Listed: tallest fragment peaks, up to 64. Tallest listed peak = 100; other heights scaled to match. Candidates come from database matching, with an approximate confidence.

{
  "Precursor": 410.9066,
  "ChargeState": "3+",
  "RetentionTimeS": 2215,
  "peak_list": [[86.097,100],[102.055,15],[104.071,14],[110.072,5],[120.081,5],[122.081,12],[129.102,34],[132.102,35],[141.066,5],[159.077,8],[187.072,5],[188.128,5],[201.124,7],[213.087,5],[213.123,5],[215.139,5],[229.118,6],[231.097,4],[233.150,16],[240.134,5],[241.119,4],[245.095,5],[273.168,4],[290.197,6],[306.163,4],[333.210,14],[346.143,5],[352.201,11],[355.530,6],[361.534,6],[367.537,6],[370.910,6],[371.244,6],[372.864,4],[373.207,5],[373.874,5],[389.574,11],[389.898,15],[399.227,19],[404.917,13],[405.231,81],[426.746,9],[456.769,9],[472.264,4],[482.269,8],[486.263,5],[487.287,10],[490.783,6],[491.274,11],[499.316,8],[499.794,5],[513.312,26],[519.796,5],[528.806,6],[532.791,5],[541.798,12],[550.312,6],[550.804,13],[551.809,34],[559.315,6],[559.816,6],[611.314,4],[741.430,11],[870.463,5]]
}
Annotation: 86.097 [immonium L/I], 405.231 [p-NH3 3+], 132.102 [y1], 551.809 [y9 2+], 513.312 [b4], 233.150 [y2], 102.055 [immonium E], 541.798 [b9-NH3 2+], 741.430 [b6], 491.274 [b8-NH3 2+], 487.287 [y8 2+], 426.746 [b7-NH3 2+], 201.124 [int EV-CO], 490.783 [b8-H2O 2+], 229.118 [int EV], 550.312 [b9 2+], 499.794 [b8 2+], 240.134 [b2-H2O], 215.139 [y2-H2O], 213.087 [int ET-H2O], 306.163 [b5-NH3 2+], 231.097 [int ET], 241.119 [b2-NH3], 611.314 [b5-NH3]
ID: KEVRDLKETL - 0.99
Chemical formula: C53H95N15O18; Error: +0.0 ppm; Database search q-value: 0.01; Protein: Sperm-associated antigen 5 (SPAG5, Q96R06); Location: 794-803; Measured neutral mass: 1229.698 Da

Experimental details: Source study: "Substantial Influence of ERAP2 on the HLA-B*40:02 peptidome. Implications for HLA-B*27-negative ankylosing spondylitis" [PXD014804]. The biological source of the sample is Homo sapiens. The sample: strain: HMy2.C1R transfected with HLA-B*40:02; material: B lymphoblastoid cells; extract: HLA class I-bound peptides (W6/32 immunoaffinity, acid elution). No protease digestion was performed before the peptides were measured. MS/MS on Q Exactive, fragmentation by HCD.